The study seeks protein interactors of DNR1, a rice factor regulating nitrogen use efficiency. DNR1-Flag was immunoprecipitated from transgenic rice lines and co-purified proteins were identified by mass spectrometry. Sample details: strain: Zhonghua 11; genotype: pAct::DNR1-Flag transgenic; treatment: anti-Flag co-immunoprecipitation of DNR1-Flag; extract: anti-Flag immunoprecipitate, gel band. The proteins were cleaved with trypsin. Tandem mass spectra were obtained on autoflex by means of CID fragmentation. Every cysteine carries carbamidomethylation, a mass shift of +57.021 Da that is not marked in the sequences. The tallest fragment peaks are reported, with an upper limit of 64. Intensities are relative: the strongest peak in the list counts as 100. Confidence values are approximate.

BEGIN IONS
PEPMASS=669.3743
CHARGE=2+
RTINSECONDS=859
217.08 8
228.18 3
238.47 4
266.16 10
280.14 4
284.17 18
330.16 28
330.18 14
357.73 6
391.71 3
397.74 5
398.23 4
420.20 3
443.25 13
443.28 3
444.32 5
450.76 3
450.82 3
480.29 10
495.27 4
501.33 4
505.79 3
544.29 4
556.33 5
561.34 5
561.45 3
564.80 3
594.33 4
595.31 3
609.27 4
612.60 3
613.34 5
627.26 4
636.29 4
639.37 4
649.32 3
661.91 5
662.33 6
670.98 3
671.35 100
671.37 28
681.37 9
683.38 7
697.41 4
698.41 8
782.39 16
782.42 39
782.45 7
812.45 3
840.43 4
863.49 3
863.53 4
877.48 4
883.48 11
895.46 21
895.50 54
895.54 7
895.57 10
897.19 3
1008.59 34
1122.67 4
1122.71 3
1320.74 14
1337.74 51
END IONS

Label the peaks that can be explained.
284.17 (y2 +HK), 480.29 (y4 +PV), 594.33 (y5 +N), 681.37 (y6 +S), 782.42 (y7 +T), 391.71 (y7++), 895.50 (y8 +L), 1008.59 (y9 +L), 561.34 (y10++ +L), 217.08 (b2 +SE), 330.16 (b3 +L), 443.25 (b4 +L), 556.33 (b5 +L), 266.16 (y2-H2O), 877.48 (y8-H2O), 639.37 (b6-H2O), 840.43 (b8-H2O), 1337.74 (precursor)

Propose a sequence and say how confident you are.
SELLLTSNPVHK, probability 0.90; alternatively SELLLSTNPVHK, probability 0.10
The fragments do not clearly separate these candidates.

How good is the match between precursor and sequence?
The deviation from the calculated m/z of 669.3748 is -0.8 ppm.